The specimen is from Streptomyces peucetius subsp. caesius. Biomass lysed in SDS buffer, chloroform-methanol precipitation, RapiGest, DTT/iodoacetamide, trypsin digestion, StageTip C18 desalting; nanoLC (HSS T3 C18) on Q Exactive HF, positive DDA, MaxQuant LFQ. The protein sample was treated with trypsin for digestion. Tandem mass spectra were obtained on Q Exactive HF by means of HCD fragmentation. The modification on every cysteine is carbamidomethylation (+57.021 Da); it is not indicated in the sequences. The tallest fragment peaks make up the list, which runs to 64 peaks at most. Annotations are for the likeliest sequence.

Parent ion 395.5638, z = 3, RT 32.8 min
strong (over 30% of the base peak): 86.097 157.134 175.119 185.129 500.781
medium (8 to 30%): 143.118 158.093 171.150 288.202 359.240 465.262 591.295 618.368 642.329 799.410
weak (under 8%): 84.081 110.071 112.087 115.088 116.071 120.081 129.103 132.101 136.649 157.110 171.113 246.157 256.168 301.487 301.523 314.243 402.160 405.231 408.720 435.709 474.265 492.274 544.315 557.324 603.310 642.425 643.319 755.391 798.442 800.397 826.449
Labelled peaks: 175.12 [y(1)+ +R] | 246.16 [y(2)+ +A] | 359.24 [y(3)+ +L] | 474.27 [y(4)+ +D] | 603.31 [y(5)+ +E] | 408.72 [y(7)++ +GR] | 465.26 [y(8)++ +L] | 500.78 [y(9)++ +A] | 557.32 [y(10)++ +L] | 185.13 [b(2)+ +AL] | 256.17 [b(3)+ +A] | 826.45 [b(8)+] | 157.11 [y(1)-H2O+] | 158.09 [y(1)-NH3+] | 799.41 [y(7)-NH3+] | 157.13 [a(2)+] | 798.44 [a(8)+] | 143.12 [internal-LG-CO] | 171.11 [internal-LG] | 86.10 [L/I immonium] | 112.09 [R-NH3 immonium]
Likeliest peptide: ALALGREDLAR
Certainty: 0.99
Alternatives: -
Modified residues: none
Molecular formula: C50H89N17O16
Explained intensity: 73%
Backbone bonds with an ion: 9 of 10
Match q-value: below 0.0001
Protein's organism: Streptomyces peucetius
Precursor neutral mass: 1183.670 Da